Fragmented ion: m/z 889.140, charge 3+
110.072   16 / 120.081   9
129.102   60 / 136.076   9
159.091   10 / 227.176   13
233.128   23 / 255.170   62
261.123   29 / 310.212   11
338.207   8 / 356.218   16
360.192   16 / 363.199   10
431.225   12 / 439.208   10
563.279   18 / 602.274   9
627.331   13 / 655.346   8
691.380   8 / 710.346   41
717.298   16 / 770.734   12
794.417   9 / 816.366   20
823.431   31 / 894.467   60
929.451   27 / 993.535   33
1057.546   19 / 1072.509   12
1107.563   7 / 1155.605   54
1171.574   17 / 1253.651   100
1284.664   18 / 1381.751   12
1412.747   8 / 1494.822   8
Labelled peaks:
  363.199 y3
  563.279 y5
  710.346 y6
  823.431 y7
  894.467 y8
  993.535 y9
  1253.651 y11
  627.331 y11²⁺
  1381.751 y12
  691.380 y12²⁺
  1494.822 y13
  1155.605 y20²⁺
  770.734 y20³⁺
  255.170 b2
  356.218 b3
  794.417 b7
  1072.509 b9
  1171.574 b10
  1284.664 b11
  1412.747 b12
  338.207 b3-H2O
  227.176 a2
  233.128 int PY-CO
  261.123 int PY
  360.192 int PYV
  431.225 int PYVA
  439.208 int PGFH
  602.274 int PGFHY
  717.298 int PGFHYD
  110.072 immonium H
  120.081 immonium F
  136.076 immonium Y
ID: [Formyl]-LLTPGFHYDVLKPYVAIFAESTR (prob. 75%) / none of these (prob. 25%)

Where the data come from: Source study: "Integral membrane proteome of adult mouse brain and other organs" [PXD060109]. Taxonomy: Mus musculus. Experimental condition: genotype: wild type; material: kidney; extract: integral membrane fraction (carbonate-extracted); time: adult. Enzyme: trypsin.